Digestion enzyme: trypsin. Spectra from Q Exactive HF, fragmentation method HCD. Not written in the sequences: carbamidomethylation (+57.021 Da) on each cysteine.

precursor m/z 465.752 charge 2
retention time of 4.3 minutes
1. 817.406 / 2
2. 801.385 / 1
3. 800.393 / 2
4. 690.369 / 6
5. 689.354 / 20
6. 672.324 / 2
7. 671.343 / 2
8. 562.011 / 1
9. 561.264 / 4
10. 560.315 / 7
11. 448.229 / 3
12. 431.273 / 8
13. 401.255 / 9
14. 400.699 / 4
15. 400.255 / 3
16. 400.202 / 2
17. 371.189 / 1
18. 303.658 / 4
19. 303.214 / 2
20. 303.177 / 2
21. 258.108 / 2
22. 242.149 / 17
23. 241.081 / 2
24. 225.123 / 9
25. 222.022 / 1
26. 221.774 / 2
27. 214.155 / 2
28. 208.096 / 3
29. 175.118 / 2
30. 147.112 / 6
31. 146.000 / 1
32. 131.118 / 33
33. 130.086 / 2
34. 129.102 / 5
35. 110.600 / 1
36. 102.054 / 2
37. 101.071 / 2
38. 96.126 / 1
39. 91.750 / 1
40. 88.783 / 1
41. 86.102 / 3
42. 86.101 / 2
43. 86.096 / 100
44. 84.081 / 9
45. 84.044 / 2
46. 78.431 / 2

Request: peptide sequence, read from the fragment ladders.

The precursor at m/z 465.752, charge 2+, has a neutral mass of 929.489 Da.

From a start of water plus a proton (19.018), the y ions read from the C-terminal end:
y1 147.112: +128.094 = K
y2 303.214: +156.102 = R
y3 431.273: +128.059 = Q
y4 560.315: +129.042 = E
y5 689.354: +129.039 = E
y6 817.406: +128.052 = Q
End of the y ladder to MH+: 113.09 = L/I

b series, read from the N-terminus, beginning at a proton (1.007):
b2 242.149: +241.142 = possibly L/I + Q
b3 371.189: +129.040 = E

Matched peptide: LQEEQRK. Calculated mass: 929.493 Da. Telling L from I takes more than these masses.

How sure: almost certain
Annotation: imm E-H2O = 84.044 | imm K-NH3 = 84.081 | imm L/I = 86.096 | imm Q = 101.071 | imm E = 102.054 | y1-H2O = 129.102 | y1-NH3 = 130.086 | y1 = 147.112 | a2 = 214.155 | b2-NH3 = 225.123 | b2 = 242.149 | internal-QE = 258.108 | y2 = 303.214 | b3 = 371.189 | y6-H2O²⁺ = 400.202 | y6-NH3²⁺ = 400.699 | y3 = 431.273 | y4 = 560.315 | y5-H2O = 671.343 | y5-NH3 = 672.324 | y5 = 689.354 | y6-NH3 = 800.393 | y6 = 817.406